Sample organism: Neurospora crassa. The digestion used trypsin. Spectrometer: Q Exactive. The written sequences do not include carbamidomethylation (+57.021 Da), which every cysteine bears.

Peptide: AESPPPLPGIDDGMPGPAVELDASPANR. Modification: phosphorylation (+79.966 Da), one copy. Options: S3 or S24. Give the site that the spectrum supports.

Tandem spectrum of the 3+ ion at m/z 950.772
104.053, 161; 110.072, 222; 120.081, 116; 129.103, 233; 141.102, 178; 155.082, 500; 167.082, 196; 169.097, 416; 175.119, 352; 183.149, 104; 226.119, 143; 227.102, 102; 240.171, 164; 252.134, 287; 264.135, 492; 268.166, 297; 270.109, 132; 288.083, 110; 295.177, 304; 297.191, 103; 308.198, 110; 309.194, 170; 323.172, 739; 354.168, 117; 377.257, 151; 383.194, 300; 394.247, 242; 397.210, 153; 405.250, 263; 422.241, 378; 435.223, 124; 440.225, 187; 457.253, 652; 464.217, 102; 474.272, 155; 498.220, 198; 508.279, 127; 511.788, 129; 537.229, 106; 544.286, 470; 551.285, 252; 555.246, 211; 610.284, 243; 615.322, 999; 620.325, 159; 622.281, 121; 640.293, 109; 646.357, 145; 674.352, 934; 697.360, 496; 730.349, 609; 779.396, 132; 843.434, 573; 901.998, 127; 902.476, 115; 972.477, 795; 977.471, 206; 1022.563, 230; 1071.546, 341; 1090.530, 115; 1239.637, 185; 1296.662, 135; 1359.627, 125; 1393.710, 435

The modified site is S3, giving AES[Phospho]PPPLPGIDDGMPGPAVELDASPANR. y6 at 615.322, y7 at 730.349 and y9 at 972.477 can be matched with the modification on S3, but not with it on S24.

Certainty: near certain
Marked peaks: {"104.053": "Imm-M", "141.102": "int(PA-CO)", "155.082": "int(PG)", "169.097": "int(PA)", "175.119": "y1", "226.119": "int(GPA)", "252.134": "int(PGP)", "264.135": "y5-NH3^2+", "268.166": "int(LPG)", "270.109": "b3-H3PO4", "288.083": "int(DDG)", "308.198": "int(PPL)", "323.172": "int(PGPA)", "383.194": "int(PGID)", "397.210": "int(PAVE)", "405.250": "int(PPPL)", "422.241": "int(PGPAV)", "440.225": "y4-NH3", "457.253": "y4", "464.217": "b5-H3PO4", "498.220": "int(PGIDD)", "544.286": "y5", "551.285": "int(PGPAVE)", "555.246": "int(PGIDDG)", "615.322": "y6", "620.325": "y12^2+", "674.352": "b7-H3PO4", "697.360": "y14^2+", "730.349": "y7", "843.434": "y8", "972.477": "y9", "1071.546": "y10", "1239.637": "y12", "1296.662": "y13", "1359.627": "b14-H3PO4", "1393.710": "y14"}